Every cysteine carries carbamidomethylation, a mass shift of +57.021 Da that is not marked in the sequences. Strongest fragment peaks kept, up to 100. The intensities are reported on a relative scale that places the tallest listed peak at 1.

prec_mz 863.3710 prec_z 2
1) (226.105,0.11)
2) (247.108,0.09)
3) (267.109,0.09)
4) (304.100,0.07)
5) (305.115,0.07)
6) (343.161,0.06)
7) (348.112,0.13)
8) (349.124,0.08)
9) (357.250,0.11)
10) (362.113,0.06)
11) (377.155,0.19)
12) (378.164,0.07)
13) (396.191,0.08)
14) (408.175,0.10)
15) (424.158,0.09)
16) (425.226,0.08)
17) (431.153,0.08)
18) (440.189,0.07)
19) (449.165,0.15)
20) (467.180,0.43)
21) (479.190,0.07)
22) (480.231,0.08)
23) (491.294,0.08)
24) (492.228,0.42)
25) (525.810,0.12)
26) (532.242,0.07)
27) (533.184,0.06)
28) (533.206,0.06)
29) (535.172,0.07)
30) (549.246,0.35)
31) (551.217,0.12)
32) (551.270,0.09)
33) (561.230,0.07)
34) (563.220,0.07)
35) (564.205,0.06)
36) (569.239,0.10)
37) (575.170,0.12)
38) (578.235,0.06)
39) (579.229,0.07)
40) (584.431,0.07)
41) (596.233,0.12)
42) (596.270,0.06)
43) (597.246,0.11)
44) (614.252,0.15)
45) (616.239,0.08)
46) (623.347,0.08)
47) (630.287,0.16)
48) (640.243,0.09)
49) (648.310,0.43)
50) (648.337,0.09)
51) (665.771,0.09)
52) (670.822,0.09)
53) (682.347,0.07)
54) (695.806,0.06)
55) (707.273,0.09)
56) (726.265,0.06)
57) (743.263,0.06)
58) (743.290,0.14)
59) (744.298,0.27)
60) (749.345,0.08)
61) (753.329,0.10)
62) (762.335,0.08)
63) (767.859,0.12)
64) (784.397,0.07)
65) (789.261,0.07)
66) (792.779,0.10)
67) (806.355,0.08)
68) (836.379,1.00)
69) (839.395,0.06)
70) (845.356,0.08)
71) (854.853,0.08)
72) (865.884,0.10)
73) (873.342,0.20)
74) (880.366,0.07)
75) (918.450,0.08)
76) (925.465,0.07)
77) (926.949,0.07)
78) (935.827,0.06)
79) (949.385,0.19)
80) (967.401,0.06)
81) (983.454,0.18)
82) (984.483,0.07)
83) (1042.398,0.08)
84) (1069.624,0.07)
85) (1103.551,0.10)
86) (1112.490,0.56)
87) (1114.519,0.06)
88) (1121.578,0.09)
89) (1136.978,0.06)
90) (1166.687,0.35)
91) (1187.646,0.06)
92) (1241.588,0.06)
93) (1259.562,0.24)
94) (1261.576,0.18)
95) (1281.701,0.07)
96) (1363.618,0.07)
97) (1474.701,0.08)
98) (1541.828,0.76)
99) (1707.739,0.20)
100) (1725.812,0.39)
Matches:
1. DSYTFEFGMVGSEEK (99%)
Molecular formula: C76H108N16O28S
Calculated monoisotopic mass: 1724.7240 Da
Mass error: +2.0 ppm
Intensity explained: 36%
Backbone bonds with an ion: 8 of 14
Stretches of unproven order: D1-S2, Y3-T4, G8-M9, S12-K15
Peak assignments:
- b_3-H2O, 348.112
- TFE internal, 378.164
- b_4-H2O, 449.165
- b_4, 467.180
- y_4, 492.228
- y_5, 549.246
- b_5-H2O, 596.233
- b_5, 614.252
- y_11 2+, 630.287
- y_6, 648.310
- b_6, 743.290
- y_13-H2O 2+, 753.329
- y_13 2+, 762.335
- y_8, 836.379
- precursor-NH3 2+, 854.853
- y_9, 983.454
- y_10, 1112.490
- y_11, 1259.562
Further peaks fit a co-eluting peptide: NAPYDPADIQLTAIPK, charge 2, m/z 863.96; its peaks: y_3 357.250, b_5 561.230, y_10 1069.624, y_12 1281.701, y_14 1541.828

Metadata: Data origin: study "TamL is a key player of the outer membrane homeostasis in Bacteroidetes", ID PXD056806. Species sampled: Flavobacterium johnsoniae. The sample: medium: CYE medium. Digested with trypsin. Acquired on timsTOF Pro.